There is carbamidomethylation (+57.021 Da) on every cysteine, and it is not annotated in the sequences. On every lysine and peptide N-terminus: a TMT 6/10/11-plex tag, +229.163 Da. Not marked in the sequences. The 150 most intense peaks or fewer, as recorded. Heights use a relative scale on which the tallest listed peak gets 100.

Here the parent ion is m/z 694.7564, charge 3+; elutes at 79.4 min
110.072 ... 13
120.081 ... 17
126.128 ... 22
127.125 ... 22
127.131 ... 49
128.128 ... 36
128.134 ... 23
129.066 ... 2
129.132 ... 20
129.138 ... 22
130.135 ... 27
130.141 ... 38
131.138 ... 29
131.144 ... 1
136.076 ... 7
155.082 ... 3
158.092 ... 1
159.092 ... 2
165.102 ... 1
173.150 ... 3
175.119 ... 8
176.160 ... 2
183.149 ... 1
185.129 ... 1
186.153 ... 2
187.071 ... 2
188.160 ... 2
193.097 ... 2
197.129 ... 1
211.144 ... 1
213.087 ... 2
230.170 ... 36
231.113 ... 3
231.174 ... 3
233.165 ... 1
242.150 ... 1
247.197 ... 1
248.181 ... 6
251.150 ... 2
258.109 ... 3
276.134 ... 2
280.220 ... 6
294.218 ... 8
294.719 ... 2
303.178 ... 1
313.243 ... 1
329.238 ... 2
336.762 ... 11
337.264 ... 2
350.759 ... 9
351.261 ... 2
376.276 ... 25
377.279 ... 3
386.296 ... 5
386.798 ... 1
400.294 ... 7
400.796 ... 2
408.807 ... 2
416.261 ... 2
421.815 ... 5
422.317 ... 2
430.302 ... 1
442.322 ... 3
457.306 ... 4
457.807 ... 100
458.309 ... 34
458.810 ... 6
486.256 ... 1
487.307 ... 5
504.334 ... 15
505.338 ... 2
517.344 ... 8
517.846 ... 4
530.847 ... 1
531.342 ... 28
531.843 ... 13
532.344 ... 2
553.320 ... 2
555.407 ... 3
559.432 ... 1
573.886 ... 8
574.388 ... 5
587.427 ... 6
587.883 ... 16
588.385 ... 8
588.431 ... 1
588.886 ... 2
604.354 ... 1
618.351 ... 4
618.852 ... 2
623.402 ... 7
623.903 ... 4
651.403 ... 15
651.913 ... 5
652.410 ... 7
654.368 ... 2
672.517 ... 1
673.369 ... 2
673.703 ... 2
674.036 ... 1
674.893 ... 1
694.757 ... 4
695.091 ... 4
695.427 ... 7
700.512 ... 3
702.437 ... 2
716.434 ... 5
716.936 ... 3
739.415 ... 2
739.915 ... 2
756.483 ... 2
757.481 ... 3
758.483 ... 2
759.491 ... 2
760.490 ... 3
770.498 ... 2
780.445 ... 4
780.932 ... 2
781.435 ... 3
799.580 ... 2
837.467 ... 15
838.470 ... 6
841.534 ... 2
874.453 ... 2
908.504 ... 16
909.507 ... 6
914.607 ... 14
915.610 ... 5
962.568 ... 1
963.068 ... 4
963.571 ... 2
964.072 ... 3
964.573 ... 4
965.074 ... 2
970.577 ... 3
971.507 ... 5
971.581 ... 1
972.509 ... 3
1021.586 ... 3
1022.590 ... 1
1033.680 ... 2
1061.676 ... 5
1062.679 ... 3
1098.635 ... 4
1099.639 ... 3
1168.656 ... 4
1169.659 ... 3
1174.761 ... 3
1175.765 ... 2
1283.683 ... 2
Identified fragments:
376.276: y1+ +K
504.334: y2+ +Q
651.403: y3+ +F
780.445: y4+ +E
837.467: y5+ +G
908.504: y6+ +A
1021.586: y7+ +L
1168.656: y8+ +F
1283.683: y9+ +D
587.427: b1+ +K
294.218: b1++
700.512: b2+ +I
350.759: b2++
799.580: b3+ +V
400.294: b3++
914.607: b4+ +D
457.807: b4++
1061.676: b5+ +F
531.342: b5++
1174.761: b6+ +L
587.883: b6++
623.402: b7++ +A
651.913: b8++ +G
716.434: b9++ +E
487.307: y2-NH3+
739.415: y11-H2O++
739.915: y11-NH3++
559.432: a1+
672.517: a2+
1033.680: a5+
694.757: prec+++
129.066: int. AG
185.129: int. LA
187.071: int. GE
242.150: int. LAG
258.109: int. AGE
276.134: int. FQ
120.081: imm F
230.170: tag ion
126.128: tag reporter
127.125: tag reporter
127.131: tag reporter
128.128: tag reporter
128.134: tag reporter
129.132: tag reporter
129.138: tag reporter
130.135: tag reporter
130.141: tag reporter
131.138: tag reporter
131.144: tag reporter
231.174: tag ion isotope
294.719: b1++ isotope
351.261: b2++ isotope
377.279: y1+ isotope
400.796: b3++ isotope
458.309: b4++ isotope
458.810: b4++ 2nd isotope
505.338: y2+ isotope
531.843: b5++ isotope
532.344: b5++ 2nd isotope
588.385: b6++ isotope
588.431: b1+ isotope
588.886: b6++ 2nd isotope
623.903: b7++ isotope
652.410: b8++ isotope
695.091: prec+++ isotope
695.427: prec+++ 2nd isotope
716.936: b9++ isotope
838.470: y5+ isotope
909.507: y6+ isotope
915.610: b4+ isotope
1022.590: y7+ isotope
1062.679: b5+ isotope
1169.659: y8+ isotope
1175.765: b6+ isotope
Top hit: KIVDFLAGEFQK (confidence 0.99)
Mods: only the fixed ones
Chemical formula: C90[13C]12H163N18[15N]3O24
Explained intensity: 79%
Cleavages seen: 11 of 11
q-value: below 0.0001
Observed mass: 2081.247 Da

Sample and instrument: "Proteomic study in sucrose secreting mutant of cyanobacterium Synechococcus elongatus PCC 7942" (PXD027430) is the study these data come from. Source species: Synechococcus elongatus PCC 7942 = FACHB-805. Recorded for this sample: strain: PCC 7942. enzyme=trypsin. Recorded on Q Exactive HF.